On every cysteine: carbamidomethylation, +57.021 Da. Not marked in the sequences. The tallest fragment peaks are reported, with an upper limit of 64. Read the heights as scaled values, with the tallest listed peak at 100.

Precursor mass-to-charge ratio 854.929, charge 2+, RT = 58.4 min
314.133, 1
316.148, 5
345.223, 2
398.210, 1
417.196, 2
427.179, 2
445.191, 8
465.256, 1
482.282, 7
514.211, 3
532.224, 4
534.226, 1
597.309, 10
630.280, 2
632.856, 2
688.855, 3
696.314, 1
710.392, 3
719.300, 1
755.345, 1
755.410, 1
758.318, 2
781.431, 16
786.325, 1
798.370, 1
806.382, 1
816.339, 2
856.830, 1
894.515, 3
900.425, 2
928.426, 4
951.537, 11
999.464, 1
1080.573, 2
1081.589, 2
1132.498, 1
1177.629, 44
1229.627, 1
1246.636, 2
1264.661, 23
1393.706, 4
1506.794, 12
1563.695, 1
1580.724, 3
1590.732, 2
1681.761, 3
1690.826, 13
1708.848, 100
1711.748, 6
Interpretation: SDLESPEGIAIDHLGR
Conf.: 0.99
PTMs: none
Molecular formula: C72H117N21O27
Theoretical neutral mass: 1707.8428 Da
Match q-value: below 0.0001
Measured neutral mass: 1707.843 Da
Stretches of unproven order: S1-D2, L14-R16
Annotated peaks: internal ESP at 314.133 | b3 at 316.148 | y3 at 345.223 | a4 at 417.196 | b4-H2O at 427.179 | b4 at 445.191 | y4-NH3 at 465.256 | y4 at 482.282 | b5-H2O at 514.211 | b5 at 532.224 | y5 at 597.309 | y6 at 710.392 | b7 at 758.318 | y7 at 781.431 | y8 at 894.515 | a9 at 900.425 | b9 at 928.426 | y9 at 951.537 | b10 at 999.464 | y10 at 1080.573 | y11 at 1177.629 | y12 at 1264.661 | y13 at 1393.706 | y14 at 1506.794 | precursor at 1708.848

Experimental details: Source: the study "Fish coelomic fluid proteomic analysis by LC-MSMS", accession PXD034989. Whole fluids stacked on NuPAGE gel and in-gel trypsin digested; HPLC fractions digested in solution. nanoLC on Aurora C18 column with 120 min (fluids) or 40 min (fractions) gradient, timsTOF Pro PASEF DDA. The proteins underwent trypsin digestion. Tandem mass spectra were obtained on timsTOF Pro.